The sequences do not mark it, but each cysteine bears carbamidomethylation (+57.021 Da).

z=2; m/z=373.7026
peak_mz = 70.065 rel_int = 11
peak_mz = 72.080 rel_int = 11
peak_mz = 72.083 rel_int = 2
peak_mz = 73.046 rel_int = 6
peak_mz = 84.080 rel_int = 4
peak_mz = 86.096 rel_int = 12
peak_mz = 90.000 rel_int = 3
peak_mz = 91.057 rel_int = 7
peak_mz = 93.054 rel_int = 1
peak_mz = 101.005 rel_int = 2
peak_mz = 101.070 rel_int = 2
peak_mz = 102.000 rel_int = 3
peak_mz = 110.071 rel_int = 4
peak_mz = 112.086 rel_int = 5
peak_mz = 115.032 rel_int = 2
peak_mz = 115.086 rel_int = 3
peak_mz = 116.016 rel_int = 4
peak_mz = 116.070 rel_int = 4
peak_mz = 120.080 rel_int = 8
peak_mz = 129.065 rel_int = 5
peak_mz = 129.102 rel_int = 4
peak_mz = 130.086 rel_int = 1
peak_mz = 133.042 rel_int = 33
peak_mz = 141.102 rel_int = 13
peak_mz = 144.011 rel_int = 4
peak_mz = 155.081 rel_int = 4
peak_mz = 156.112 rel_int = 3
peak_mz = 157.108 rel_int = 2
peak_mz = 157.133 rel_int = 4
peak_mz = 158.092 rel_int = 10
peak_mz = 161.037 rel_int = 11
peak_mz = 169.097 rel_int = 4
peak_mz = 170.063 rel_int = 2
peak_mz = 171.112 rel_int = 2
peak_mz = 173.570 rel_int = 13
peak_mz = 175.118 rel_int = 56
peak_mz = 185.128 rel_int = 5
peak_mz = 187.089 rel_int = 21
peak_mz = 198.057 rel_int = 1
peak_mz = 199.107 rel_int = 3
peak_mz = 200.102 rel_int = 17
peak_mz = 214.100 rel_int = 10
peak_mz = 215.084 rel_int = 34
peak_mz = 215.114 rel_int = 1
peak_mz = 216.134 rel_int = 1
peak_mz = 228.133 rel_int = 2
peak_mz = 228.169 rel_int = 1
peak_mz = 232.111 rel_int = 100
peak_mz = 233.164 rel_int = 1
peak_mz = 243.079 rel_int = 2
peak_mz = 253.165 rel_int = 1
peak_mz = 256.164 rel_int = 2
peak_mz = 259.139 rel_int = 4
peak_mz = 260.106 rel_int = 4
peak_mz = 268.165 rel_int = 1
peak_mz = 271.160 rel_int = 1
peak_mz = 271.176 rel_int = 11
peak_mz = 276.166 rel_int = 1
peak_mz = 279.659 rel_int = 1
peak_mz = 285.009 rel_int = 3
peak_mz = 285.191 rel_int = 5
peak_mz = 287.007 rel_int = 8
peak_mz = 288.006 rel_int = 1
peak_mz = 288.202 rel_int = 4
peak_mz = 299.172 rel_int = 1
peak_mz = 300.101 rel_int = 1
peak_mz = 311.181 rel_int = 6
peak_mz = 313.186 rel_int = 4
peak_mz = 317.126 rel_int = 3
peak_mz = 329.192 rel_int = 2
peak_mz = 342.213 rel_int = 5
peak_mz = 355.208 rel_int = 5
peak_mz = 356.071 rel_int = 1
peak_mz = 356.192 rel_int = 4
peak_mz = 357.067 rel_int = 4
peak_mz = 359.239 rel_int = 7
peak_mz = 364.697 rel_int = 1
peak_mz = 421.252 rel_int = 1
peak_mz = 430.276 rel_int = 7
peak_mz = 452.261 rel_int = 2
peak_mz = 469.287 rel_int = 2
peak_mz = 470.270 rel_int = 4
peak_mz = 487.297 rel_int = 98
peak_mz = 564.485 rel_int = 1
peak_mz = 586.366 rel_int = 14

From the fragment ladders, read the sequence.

The precursor m/z of 373.7026 at charge 2+ translates to a neutral mass of 745.391 Da.

y ladder (C-terminus first), start = water + proton (19.018):
y1 175.118: +156.100 = R
y2 288.202: +113.084 = L/I
y3 359.239: +71.037 = A
y4 430.276: +71.037 = A
y5 487.297: +57.021 = G
y6 586.366: +99.069 = V
Step from the final y ion to the whole peptide (MH+): 160.03 = C(+57.02)

Starting from a proton (1.007), the b series reads from the N-terminus:
b2 260.106: +259.099 = a gap, perhaps C(+57.02) + V, or M + Q
b3 317.126: +57.020 = G

Spectrum assigned to CVGAALR (calc. 745.390 Da). These steps cannot tell L from I.

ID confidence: firm
Fragment ions:
y1	175.118
y2	288.202
y3	359.239
y4	430.276
y5	487.297
y6	586.366
b2	260.106
b3	317.126
y1-H2O	157.108
y1-NH3	158.092
y2-NH3	271.176
y3-NH3	342.213
y5-NH3	470.270
a1	133.042
a2	232.111
parent-H2O++	364.697
internal GA-CO	101.070
internal GA	129.065
internal AL-CO	157.133
internal AL	185.128
internal GAA	200.102
internal VGA	228.133
internal AAL	256.164
internal VGAA	299.172
internal GAAL	313.186
immonium V	72.080
immonium L/I	86.096
immonium R-NH3	112.086